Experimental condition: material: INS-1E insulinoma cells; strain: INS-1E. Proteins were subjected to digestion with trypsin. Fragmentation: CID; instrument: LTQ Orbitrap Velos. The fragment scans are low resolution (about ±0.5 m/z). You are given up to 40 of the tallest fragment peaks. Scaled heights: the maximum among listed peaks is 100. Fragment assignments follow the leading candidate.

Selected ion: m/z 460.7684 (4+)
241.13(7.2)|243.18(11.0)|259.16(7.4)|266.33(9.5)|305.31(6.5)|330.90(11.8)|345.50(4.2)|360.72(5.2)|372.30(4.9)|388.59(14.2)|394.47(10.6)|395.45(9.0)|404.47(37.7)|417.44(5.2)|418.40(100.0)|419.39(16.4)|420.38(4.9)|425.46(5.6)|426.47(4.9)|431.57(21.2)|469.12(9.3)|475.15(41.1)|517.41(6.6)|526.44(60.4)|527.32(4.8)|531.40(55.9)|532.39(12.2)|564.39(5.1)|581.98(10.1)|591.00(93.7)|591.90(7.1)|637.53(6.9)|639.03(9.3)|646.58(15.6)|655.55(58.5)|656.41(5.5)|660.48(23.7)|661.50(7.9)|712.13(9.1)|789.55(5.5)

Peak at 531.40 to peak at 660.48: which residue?
Delta = 129.08; match: glutamate (E) (residue mass 129.04).

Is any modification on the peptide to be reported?
Yes. Present: an iTRAQ 8-plex tag on the N-terminus and an iTRAQ 8-plex tag on K10.

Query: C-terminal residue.
Lysine, symbol K.

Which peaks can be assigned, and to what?
266.33: b2(2+) | 330.90: b3(2+) | 394.47: y7(3+) | 404.47: y4(2+) | 418.40: b1 | 419.39: b1+i | 475.15: y9(3+) | 526.44: y6(2+) | 531.40: b2 | 532.39: b2+i | 564.39: y2 | 581.98: y7-H2O(2+) | 591.00: y7(2+) | 639.03: b8(2+) | 646.58: y8-H2O(2+) | 655.55: y8(2+) | 660.48: b3 | 661.50: b3+i | 712.13: y9(2+)

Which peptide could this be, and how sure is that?
[iTRAQ8plex]-LLEEEDSRLK[iTRAQ8plex] [0.99]